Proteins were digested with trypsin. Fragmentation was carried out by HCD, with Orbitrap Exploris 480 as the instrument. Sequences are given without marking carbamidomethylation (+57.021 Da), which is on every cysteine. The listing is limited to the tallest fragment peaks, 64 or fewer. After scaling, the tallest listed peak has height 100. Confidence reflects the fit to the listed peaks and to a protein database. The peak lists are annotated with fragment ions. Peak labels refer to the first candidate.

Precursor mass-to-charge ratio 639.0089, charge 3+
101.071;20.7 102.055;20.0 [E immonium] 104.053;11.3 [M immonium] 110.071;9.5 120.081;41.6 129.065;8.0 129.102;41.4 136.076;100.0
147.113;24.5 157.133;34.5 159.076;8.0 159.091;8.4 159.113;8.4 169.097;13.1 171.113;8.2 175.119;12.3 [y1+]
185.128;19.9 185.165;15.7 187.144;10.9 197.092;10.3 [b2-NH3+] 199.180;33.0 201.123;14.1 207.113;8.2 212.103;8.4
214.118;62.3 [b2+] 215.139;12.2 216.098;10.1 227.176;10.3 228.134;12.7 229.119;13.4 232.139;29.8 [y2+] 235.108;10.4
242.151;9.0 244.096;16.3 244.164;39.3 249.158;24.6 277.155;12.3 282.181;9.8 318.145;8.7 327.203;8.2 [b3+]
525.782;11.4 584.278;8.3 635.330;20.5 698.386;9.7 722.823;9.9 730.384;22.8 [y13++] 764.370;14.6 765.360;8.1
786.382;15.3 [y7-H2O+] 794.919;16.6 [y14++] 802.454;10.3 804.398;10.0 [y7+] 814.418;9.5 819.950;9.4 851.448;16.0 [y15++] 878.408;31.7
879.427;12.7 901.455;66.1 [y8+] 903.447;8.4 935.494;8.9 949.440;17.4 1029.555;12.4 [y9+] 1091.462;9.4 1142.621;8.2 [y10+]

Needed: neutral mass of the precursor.
1914.005 Da, found by subtracting 1.00728 from the m/z and multiplying the difference by 3.

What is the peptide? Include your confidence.
VNLEGM[Oxidation]ILKPNMVIDGR
Certainty: near certain

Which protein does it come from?
Fructose-bisphosphate aldolase (RL4012, Q1MC30, Rhizobium johnstonii), residues 205 to 221 (other genes whose proteins hold it: 1).

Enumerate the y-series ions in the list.
y1, y2, y7, y8, y9, y10, y13, y14 and y15.

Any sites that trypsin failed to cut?
Count: 0.